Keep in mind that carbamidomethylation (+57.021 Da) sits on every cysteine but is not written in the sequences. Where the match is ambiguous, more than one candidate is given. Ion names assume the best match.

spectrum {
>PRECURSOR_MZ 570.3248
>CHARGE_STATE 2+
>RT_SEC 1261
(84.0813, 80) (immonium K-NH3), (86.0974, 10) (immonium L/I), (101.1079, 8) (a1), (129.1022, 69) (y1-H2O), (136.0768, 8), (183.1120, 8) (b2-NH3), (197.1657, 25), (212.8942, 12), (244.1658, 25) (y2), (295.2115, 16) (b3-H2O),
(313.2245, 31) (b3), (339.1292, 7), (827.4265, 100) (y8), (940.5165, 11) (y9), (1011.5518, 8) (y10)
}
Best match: KALPSDVNAPK (strong)
Modifications: none; Elemental formula: C50H86N14O16; Mass error: +0.4 ppm; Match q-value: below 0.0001; Measured neutral mass: 1138.635 Da

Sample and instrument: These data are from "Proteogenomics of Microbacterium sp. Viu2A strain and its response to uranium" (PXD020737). The biological source of the sample is Microbacterium sp. Sample conditions: strain: Viu2A. Proteolysis was carried out with trypsin. Acquisition was done on Q Exactive HF.